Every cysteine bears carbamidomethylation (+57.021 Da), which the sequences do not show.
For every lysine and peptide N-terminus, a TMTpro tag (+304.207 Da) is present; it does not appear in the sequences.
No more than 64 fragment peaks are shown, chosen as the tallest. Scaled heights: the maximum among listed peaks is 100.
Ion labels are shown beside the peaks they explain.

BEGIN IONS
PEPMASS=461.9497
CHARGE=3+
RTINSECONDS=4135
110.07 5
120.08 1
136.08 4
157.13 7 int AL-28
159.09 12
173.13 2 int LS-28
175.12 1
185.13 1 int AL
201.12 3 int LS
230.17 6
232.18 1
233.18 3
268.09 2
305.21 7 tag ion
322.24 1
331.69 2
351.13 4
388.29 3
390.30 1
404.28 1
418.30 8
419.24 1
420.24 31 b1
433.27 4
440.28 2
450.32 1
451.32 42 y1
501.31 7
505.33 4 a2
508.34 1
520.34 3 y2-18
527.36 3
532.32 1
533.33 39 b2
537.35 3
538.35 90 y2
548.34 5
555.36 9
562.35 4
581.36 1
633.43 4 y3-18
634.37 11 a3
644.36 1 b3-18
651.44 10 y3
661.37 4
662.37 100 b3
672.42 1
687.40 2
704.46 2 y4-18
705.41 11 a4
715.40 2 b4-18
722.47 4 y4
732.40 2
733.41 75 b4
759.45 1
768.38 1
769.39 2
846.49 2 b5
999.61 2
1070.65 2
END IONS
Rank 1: DLEALSK
Posterior probability: 99%
Other contenders: none close
Molecular formula: C49[13C]14H108N10[15N]4O19; Theoretical neutral mass: 1382.8266 Da; Backbone bonds with an ion: 6 of 6; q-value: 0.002; Precursor neutral mass: 1382.827 Da; Residues the ladder does not order: none

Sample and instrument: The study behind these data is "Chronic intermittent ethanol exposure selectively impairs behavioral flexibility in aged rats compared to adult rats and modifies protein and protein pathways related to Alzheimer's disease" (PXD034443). In terms of species, the sample is from Rattus norvegicus. The sample: material: hippocampus; time: young adult (8 weeks old at start); tmt mix: ethanol gavage and water gavage rats; fraction: 1. Enzyme: trypsin. Analysis was carried out on Q Exactive HF.